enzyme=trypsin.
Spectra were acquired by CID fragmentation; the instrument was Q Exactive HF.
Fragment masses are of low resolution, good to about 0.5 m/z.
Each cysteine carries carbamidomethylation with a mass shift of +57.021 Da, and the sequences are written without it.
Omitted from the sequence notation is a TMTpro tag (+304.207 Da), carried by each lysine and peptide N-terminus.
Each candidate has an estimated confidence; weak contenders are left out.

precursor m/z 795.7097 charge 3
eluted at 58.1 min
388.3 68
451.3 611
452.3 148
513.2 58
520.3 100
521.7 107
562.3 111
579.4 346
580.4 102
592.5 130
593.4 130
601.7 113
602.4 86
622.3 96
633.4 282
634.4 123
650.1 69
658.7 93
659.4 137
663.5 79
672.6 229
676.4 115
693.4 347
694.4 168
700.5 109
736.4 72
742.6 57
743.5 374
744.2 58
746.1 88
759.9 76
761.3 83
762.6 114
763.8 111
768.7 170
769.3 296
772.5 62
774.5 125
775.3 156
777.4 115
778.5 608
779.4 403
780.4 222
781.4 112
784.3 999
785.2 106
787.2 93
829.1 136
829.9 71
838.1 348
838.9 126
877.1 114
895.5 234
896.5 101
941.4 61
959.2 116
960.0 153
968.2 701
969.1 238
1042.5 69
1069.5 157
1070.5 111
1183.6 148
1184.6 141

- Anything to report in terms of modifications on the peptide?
  Yes, record oxidation on M5 and oxidation on M10.

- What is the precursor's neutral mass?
  2384.107 Da = 3 × (m/z − 1.00728).

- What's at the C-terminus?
  Residue: lysine (K).

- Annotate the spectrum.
  451.3 -> y1 +K, 579.4 -> y2 +Q, 693.4 -> y3 +N, 895.5 -> y5 +TT, 1042.5 -> y6 +M[Oxidation], 601.7 -> y7++ +C, 658.7 -> y8++ +N, 877.1 -> y11++ +M[Oxidation]CE, 520.3 -> b3 +SGA, 633.4 -> b4 +I, 1069.5 -> b7 +M[Oxidation]CE, 1183.6 -> b8 +N, 592.5 -> b8++, 746.1 -> b10++ +CM[Oxidation], 968.2 -> b14++, 562.3 -> y2-NH3, 676.4 -> y3-NH3, 777.4 -> y4-NH3, 663.5 -> b9-H2O++, 838.1 -> b12-H2O++, 452.3 -> y1 isotope, 580.4 -> y2 isotope, 634.4 -> b4 isotope, 694.4 -> y3 isotope, 896.5 -> y5 isotope, 1070.5 -> b7 isotope

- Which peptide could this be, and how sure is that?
  1. SGAIM[Oxidation]CENCM[Oxidation]TTNQK: very high, 99%

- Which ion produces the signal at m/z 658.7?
  m/z 658.7, ion y8++, the last 8 residues (NCMTTNQK), charge 2+.

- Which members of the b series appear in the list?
  b3, b4, b7, b8, b10 and b14.

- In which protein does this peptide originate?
  Transcriptional repressor p66-alpha (GATAD2A, Q86YP4), residues 433 to 447.